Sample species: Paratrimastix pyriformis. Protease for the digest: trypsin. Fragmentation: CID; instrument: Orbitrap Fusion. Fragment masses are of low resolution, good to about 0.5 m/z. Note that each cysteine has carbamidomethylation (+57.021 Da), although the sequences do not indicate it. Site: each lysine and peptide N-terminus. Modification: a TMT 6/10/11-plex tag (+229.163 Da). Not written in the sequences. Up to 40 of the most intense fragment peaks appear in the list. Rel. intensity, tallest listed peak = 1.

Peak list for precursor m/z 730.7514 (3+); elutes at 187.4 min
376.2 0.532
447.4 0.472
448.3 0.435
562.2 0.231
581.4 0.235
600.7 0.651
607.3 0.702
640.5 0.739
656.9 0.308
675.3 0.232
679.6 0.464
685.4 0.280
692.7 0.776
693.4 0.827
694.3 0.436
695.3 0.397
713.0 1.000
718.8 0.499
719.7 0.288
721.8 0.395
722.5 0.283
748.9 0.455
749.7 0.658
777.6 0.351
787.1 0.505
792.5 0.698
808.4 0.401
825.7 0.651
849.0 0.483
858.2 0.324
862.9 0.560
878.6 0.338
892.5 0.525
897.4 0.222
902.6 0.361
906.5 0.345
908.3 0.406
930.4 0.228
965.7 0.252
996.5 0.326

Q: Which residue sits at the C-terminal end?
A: Lysine, written K.

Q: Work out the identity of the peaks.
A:
b12++: 692.7
b4: 640.5
y3: 607.3
b14++: 792.5
b10++: 600.7
y14++: 825.7
y1: 376.2
y11++: 718.8
y2: 447.4
b13++: 748.9
b16++: 908.3
y6: 878.6
b11++: 656.9

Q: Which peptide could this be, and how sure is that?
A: VLVVGGECGVLALSCAK
Certainty: 99%

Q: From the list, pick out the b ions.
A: b4, b10, b11, b12, b13, b14 and b16.

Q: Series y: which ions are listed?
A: y1, y2, y3, y6, y11 and y14.

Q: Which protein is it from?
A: E3 ubiquitin-protein ligase HERC2 (PAPYR_6903, A0ABQ8UH86), residues 2258 to 2274.

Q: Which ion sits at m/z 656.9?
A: The m/z 656.9 peak is b11++, meaning the first 11 residues (VLVVGGECGVL), charge 2+.